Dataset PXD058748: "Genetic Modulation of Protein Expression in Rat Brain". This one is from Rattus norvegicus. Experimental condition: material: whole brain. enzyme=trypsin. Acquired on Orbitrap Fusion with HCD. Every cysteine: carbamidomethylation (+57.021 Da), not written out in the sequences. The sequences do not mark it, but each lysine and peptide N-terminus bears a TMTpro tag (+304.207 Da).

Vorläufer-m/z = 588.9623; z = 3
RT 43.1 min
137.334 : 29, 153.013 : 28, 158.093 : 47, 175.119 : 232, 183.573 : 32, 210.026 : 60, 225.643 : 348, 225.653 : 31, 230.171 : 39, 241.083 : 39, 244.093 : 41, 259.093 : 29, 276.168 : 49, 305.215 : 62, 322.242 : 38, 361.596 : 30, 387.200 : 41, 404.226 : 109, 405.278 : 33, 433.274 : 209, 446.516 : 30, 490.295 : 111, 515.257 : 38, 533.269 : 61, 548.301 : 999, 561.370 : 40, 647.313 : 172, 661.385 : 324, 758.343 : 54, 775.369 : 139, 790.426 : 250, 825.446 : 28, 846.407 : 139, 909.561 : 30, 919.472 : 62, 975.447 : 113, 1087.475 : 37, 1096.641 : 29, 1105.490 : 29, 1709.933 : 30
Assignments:
- y1-NH3, 158.093
- y1, 175.119
- int. EE-H2O, 241.083
- int. NE, 244.093
- int. EE, 259.093
- y2, 276.168
- whole tag, 305.215
- y3-NH3, 387.200
- y3, 404.226
- a1, 405.278
- b1, 433.274
- y4-H2O, 515.257
- y4, 533.269
- b2, 548.301
- y5, 647.313
- b3, 661.385
- y6-NH3, 758.343
- y6, 775.369
- b4, 790.426
- y7, 846.407
- b5, 919.472
- y8, 975.447
- y9-NH3, 1087.475
Putative peptide: QDLEEAQNEQTR [almost certain, 99%]
Modified residues: only the fixed ones | Formula: C65[13C]7H118N20[15N]2O29 | Calculated monoisotopic mass: 1763.8611 Da | Precursor error: +2.3 ppm | Bonds covered: 11 of 11 | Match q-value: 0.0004 | Protein's organism: Rattus norvegicus | Measured neutral mass: 1763.865 Da